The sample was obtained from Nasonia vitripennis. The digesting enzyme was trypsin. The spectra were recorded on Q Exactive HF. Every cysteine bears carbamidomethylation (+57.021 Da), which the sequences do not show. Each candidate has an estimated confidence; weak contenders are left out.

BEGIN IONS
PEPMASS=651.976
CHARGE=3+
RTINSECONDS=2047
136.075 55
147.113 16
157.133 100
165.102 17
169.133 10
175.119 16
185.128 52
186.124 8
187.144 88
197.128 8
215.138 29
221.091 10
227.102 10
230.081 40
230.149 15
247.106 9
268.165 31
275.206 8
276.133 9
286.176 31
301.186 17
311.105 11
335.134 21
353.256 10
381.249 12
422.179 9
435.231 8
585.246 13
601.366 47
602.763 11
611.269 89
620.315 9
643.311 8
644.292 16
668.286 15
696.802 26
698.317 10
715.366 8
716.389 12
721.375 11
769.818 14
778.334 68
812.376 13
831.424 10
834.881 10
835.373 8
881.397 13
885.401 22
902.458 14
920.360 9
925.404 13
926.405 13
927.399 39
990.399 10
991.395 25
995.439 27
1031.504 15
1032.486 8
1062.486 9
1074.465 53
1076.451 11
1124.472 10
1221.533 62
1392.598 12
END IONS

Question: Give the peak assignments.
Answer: 147.113 y1 +K, 275.206 y2 +K, 620.315 y5 +NAC, 881.397 y7 +CT, 995.439 y8 +N, 1124.472 y9 +E, 1221.533 y10 +P, 611.269 y10²⁺, 668.286 y11²⁺ +N, 1392.598 y12 +G, 696.802 y12²⁺, 778.334 y13²⁺ +Y, 834.881 y14²⁺ +I, 885.401 y15²⁺ +T, 185.128 b2 +AI, 286.176 b3 +T, 602.763 y10-NH3²⁺, 769.818 y13-NH3²⁺, 268.165 b3-H2O, 381.249 b4-H2O, 157.133 a2, 187.144 IT-CO internal, 197.128 IT-H2O internal, 215.138 IT internal, 221.091 YG internal, 227.102 PE internal, 335.134 YGN internal, 136.075 Y immonium

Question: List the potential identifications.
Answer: AITIYGNPENCTNACKK (prob. 99%)

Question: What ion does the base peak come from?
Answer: The peak at m/z 157.133 is a2: the first 2 residues (AI), charge 1+, minus CO.

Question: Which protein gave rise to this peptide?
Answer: RRM domain-containing protein (A0A7M7QIR9), residues 254 to 270 (shared; other genes: 8).

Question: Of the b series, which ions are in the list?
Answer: b2 and b3.

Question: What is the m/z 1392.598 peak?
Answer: m/z 1392.598, ion y12, the last 12 residues (GNPENCTNACKK), charge 1+.